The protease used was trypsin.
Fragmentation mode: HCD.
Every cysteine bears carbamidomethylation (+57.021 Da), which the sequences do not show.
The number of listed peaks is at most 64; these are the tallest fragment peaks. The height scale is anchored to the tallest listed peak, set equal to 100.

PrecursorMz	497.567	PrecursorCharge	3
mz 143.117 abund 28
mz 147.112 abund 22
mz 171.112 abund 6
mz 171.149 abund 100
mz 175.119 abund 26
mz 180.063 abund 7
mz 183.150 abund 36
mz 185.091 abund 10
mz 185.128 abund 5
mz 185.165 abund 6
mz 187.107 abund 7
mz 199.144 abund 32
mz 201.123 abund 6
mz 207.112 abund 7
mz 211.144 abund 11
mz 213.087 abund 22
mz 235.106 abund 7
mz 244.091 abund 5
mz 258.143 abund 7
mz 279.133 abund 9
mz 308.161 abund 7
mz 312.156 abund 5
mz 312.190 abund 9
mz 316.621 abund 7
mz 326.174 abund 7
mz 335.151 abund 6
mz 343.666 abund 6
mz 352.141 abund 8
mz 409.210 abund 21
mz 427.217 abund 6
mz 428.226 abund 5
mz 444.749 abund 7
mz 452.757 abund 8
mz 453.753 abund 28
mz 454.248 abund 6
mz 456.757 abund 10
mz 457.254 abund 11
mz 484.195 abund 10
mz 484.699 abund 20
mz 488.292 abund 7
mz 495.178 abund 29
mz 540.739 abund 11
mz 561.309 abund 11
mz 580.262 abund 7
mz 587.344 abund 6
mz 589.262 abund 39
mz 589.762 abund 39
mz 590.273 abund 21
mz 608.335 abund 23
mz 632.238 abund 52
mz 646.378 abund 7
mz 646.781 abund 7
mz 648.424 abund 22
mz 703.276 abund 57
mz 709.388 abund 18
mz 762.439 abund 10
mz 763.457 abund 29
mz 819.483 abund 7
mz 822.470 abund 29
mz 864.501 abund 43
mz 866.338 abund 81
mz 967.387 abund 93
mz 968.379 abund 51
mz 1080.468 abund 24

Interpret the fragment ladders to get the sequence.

The precursor m/z of 497.567 at charge 3+ translates to a neutral mass of 1489.679 Da.

y series, read from the C-terminus, starting from water plus a proton (19.018):
y1 175.119: +156.101 = R
y2 335.151: +160.032 = C(+57.02)
y3 495.178: +160.027 = C(+57.02)
y4 632.238: +137.060 = H
y5 703.276: +71.038 = A
y6 866.338: +163.062 = Y
y7 967.387: +101.049 = T
y8 1080.468: +113.081 = L/I
Gap between the last y ion and the whole peptide (MH+): 410.22 = a gap (residues unknown)

The steps fix [410.22 Da]LTYAHCCR, where a mass stands for residues that they leave open. I and L are not distinguished.

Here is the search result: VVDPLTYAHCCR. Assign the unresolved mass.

The gap of 410.22 is VVDP, calculated 410.217.
Calculated mass 1489.681 Da; observed 1489.679 Da.

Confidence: almost certain
Peak annotations: 171.149 = a2 | 967.387 = y7 | 866.338 = y6 | 703.276 = y5 | 632.238 = y4 | 589.762 = y9++ isotope | 589.262 = y9++ | 183.150 = int. PL-CO | 199.144 = b2 | 495.178 = y3 | 175.119 = y1 | 1080.468 = y8 | 213.087 = int. DP | 540.739 = y8++ | 211.144 = int. PL | 185.091 = int. DP-CO | 484.195 = y7++ | 312.190 = int. PLT | 352.141 = y5++ | 316.621 = y4++ | 580.262 = y9-H2O++ | 235.106 = int. YA | 207.112 = int. YA-CO | 646.781 = y10++ | 335.151 = y2 | 427.217 = int. DPLT | 312.156 = int. VDP